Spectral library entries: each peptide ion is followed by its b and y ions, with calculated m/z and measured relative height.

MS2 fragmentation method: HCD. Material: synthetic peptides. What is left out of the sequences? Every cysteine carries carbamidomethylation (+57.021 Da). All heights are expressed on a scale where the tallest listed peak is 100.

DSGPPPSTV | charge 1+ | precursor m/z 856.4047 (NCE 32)
219.134	3	y2+
260.088	3	b3+
357.140	22	b4+
403.219	10	y4+
454.193	19	b5+
500.271	100	y5+
551.246	3	b6+
597.324	70	y6+
638.278	3	b7+
654.346	12	y7+
739.326	3	b8+

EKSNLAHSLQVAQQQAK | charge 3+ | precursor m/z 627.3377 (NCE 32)
147.113	27	y1+
218.150	21	y2+
258.145	4	b2+
345.177	4	b3+
346.208	13	y3+
390.704	9	b7++
434.220	10	b8++
474.267	17	y4+
490.762	7	b9++
554.791	9	b10++
572.304	4	b5+
602.326	25	y5+
604.325	8	b11++
619.336	22	y11++
654.855	12	y12++
673.363	100	y6+
711.397	8	y13++
768.418	10	y14++
772.431	63	y7+
780.400	6	b7+
811.934	54	y15++
867.432	8	b8+
867.450	8	b16++
900.490	32	y8+
980.516	5	b9+
1013.574	20	y9+
1100.606	20	y10+
1278.680	5	b12+
1308.702	5	y12+

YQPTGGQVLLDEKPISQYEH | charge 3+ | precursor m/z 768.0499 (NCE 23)
156.077	4	y1+
285.119	1	y2+
292.129	33	b2+
448.183	1	y3+
490.230	1	b4+
501.256	1	y8++
565.777	1	y9++
576.241	1	y4+
623.291	1	y10++
663.273	1	y5+
679.833	1	y11++
736.375	1	y12++
873.410	4	y7+
878.449	1	y15++
906.960	4	y16++
957.484	3	y17++
1001.505	1	y8+
1006.010	100	y18++
1130.548	2	y9+
1245.575	1	y10+
1358.659	1	y11+
1471.743	1	y12+

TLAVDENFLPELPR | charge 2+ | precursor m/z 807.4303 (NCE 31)
175.119	3	y1+
215.139	48	b2+
272.172	19	y2+
286.176	44	b3+
385.256	16	y3+
500.271	2	b5+
514.298	3	y4+
611.351	100	y5+
629.314	1	b6+
724.435	30	y6+
743.357	2	b7+
871.504	23	y7+
890.425	5	b8+
985.547	25	y8+
1114.589	25	y9+
1229.605	64	b11+
1229.616	64	y10+
1328.684	26	y11+
1399.722	28	y12+